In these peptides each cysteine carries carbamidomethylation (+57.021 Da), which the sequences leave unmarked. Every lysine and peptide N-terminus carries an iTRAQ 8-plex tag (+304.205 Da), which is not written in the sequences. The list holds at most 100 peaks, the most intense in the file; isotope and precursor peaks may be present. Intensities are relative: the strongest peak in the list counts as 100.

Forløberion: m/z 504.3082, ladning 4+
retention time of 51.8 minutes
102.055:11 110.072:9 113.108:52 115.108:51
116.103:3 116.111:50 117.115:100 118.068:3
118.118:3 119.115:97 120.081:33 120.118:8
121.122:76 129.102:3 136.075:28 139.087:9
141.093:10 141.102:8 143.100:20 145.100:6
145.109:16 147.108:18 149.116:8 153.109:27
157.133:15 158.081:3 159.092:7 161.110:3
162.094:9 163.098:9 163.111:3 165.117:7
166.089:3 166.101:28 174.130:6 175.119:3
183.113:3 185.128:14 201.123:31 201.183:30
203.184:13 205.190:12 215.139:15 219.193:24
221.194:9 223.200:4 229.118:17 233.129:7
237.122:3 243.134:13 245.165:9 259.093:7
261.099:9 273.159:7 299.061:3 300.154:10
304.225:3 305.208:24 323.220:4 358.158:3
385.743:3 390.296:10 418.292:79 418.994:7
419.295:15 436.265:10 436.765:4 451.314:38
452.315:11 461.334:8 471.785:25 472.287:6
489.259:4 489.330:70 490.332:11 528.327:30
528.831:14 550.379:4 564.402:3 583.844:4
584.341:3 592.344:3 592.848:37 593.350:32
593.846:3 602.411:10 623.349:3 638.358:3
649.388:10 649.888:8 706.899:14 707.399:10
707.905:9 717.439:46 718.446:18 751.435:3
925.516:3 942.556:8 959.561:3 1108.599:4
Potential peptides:
#1 LALDIEIATYRK	99%
Elemental formula: C78[13C]14H156N22[15N]2O25
Calculated monoisotopic mass: 2013.2084 Da
Intensity explained: 73%
Cleavages seen: 10 of 11
Taxon: Ctenopharyngodon idella
Observed mass: 2013.204 Da
Order taken from the database: Y10-R11
Assigned peaks: 451.314 is y(1); 385.743 is y(3)^2+; 436.265 is y(4)^2+; 942.556 is y(5); 471.785 is y(5)^2+; 528.327 is y(6)^2+; 592.848 is y(7)^2+; 649.388 is y(8)^2+; 706.899 is y(9)^2+; 418.292 is b(1); 489.330 is b(2); 602.411 is b(3); 717.439 is b(4); 959.561 is b(6); 583.844 is y(7)-H2O^2+; 390.296 is a(1); 461.334 is a(2); 157.133 is AL-CO internal; 185.128 is AL internal; 201.123 is LD-CO internal; 215.139 is IE-CO internal; 229.118 is LD internal; 243.134 is IE internal; 300.154 is ALD internal; 358.158 is DIE internal; 102.055 is immonium E; 136.075 is immonium Y; 305.208 is tag ion; 113.108 is reporter ion; 115.108 is reporter ion; 116.103 is reporter ion; 116.111 is reporter ion; 117.115 is reporter ion; 118.118 is reporter ion; 119.115 is reporter ion; 120.118 is reporter ion; 121.122 is reporter ion; 419.295 is b(1) 13C; 436.765 is y(4)^2+ 13C; 452.315 is y(1) 13C; 472.287 is y(5)^2+ 13C; 490.332 is b(2) 13C; 528.831 is y(6)^2+ 13C; 584.341 is y(7)-H2O^2+ 13C; 593.350 is y(7)^2+ 13C; 593.846 is y(7)^2+ 13C2; 649.888 is y(8)^2+ 13C; 707.399 is y(9)^2+ 13C; 707.905 is y(9)^2+ 13C2; 718.446 is b(4) 13C

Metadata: For digestion, trypsin was used. Tandem mass spectra were obtained on Q Exactive.